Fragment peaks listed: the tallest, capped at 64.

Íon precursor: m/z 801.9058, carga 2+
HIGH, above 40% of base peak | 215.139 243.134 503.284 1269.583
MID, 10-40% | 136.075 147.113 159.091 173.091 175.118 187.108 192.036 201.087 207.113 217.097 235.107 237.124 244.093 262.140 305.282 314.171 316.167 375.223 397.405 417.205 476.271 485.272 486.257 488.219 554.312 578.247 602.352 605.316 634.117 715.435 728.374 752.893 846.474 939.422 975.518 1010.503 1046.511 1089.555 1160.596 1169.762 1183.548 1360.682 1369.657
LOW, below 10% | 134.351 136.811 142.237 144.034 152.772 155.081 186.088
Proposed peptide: LEAEANEMLVQLDK
Conf.: 99%
Calculated monoisotopic mass: 1601.7971 Da | From protein: Hypothetical lipoprotein (Fjoh_1698, A5FJ83) | Residues: 68-81 | Species: Flavobacterium johnsoniae | Precursor neutral mass: 1601.797 Da | Stretches of unproven order: L1-E2
Fragment annotation: y1 (147.113), int. EA-CO (173.091), int. AN (186.088), int. EA (201.087), a2 (215.139), b2 (243.134), int. NE (244.093), y2 (262.140), b3 (314.171), y3 (375.223), y4-H2O (485.272), y4-NH3 (486.257), int. NEML (488.219), y4 (503.284), y5 (602.352), y6 (715.435), y7 (846.474), y8 (975.518), y9 (1089.555), y10 (1160.596), y12 (1360.682)

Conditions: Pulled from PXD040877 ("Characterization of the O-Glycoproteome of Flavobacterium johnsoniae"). Source species: Flavobacterium johnsoniae UW101. Digested with trypsin. Spectra from Orbitrap Fusion Lumos.